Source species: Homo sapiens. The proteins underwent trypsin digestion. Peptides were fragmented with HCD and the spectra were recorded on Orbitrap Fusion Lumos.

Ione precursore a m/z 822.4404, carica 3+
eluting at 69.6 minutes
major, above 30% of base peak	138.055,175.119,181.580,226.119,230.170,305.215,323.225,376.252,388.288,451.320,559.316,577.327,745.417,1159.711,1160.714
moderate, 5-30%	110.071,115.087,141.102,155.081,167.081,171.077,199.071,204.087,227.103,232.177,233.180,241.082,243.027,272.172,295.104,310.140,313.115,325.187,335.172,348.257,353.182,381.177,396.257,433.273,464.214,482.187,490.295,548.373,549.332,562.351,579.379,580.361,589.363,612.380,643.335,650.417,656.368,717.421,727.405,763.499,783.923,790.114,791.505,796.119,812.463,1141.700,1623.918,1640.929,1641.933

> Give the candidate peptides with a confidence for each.
[TMTpro]-AGGSPAPGPET[Phospho]PAISPSK[TMTpro]R
Conf.: fairly confident, 95%

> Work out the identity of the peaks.
y1+ 175.119
internal-APG 226.119
whole tag 305.215
a1+ 348.257
internal-SPAP 353.182
b1+ 376.252
internal-PGPE 381.177
y4++ 396.257
b2+ 433.273
b3+ 490.295
a4+ 549.332
b4-H2O+ 559.316
b4+ 577.327
y8++ 580.361
b5-H2O+ 656.368
a6+ 717.421
b6-H2O+ 727.405
b6+ 745.417
y4+ 791.505
y8-H2O+ 1141.700
y8+ 1159.711
y8+ iso1 1160.714

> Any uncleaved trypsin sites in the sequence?
1 found, after K18.